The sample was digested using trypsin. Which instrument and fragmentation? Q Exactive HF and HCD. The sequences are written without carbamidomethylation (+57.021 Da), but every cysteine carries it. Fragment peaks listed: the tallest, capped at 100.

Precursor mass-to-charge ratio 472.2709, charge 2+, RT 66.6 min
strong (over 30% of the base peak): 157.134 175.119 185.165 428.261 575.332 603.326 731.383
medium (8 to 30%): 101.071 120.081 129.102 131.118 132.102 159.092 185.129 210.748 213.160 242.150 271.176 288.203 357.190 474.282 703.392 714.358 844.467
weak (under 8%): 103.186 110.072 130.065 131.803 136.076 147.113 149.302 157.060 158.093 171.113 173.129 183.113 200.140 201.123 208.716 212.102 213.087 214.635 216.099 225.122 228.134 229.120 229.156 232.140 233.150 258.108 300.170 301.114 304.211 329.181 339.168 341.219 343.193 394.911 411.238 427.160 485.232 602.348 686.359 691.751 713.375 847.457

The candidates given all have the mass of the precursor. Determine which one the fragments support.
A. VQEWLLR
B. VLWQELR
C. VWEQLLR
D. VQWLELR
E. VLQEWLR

E, namely VLQEWLR.

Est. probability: 99%
Marked peaks:
m/z 101.071: Imm-Q
m/z 158.093: y1-NH3
m/z 159.092: Imm-W
m/z 175.119: y1
m/z 185.165: a2
m/z 213.160: b2
m/z 242.150: int. LQ
m/z 258.108: int. QE
m/z 271.176: y2-NH3
m/z 288.203: y2
m/z 300.170: int. WL
m/z 341.219: b3
m/z 357.190: y5-H2O++
m/z 474.282: y3
m/z 603.326: y4
m/z 713.375: y5-H2O
m/z 714.358: y5-NH3
m/z 731.383: y5
m/z 844.467: y6